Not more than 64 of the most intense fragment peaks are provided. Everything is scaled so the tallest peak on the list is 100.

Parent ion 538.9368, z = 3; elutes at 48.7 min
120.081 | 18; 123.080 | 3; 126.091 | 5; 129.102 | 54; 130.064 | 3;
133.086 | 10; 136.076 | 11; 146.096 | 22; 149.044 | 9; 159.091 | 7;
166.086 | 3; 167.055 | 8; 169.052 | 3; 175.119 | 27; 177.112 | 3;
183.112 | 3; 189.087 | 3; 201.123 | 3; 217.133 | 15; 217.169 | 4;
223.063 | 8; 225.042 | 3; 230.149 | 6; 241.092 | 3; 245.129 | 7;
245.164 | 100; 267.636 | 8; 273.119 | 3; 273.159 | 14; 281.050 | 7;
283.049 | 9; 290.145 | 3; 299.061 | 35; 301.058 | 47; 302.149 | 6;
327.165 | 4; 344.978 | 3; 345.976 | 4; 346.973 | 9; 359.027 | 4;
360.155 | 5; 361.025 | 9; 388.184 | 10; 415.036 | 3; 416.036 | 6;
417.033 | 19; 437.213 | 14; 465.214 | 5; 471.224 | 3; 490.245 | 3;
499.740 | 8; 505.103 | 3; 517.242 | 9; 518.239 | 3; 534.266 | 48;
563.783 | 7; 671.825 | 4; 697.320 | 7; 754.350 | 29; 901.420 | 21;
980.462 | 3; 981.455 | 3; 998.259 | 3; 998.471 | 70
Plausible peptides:
1. (+26.02)-FVDTKPFGYPFDR: 0.85
PTMs: an acetaldehyde adduct on the N-terminus
Error: +0.5 ppm
Matched intensity: 62%
Species: Drosophila melanogaster
Observed mass: 1613.789 Da
Stretches of unproven order: F1-V2
Peak identities: 120.081 is immonium F | 136.076 is immonium Y | 146.096 is a1 | 175.119 is y1 | 217.133 is internal PF-CO | 230.149 is internal TK | 245.129 is internal PF | 245.164 is a2 | 267.636 is y4^2 | 273.119 is y2-NH3 | 273.159 is b2 | 290.145 is y2 | 302.149 is internal PFG | 360.155 is internal PFD | 388.184 is b3 | 437.213 is y3 | 465.214 is internal PFGY | 471.224 is b4-H2O | 499.740 is y8^2 | 517.242 is y4-NH3 | 534.266 is y4 | 563.783 is y9^2 | 671.825 is y11^2 | 697.320 is y5 | 754.350 is y6 | 901.420 is y7 | 980.462 is y8-H2O | 981.455 is y8-NH3 | 998.471 is y8

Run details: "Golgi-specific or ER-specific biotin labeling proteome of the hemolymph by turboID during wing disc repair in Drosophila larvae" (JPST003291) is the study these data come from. The origin of the sample is Drosophila melanogaster. The enzyme used for digestion was trypsin. Setup: Q Exactive, HCD.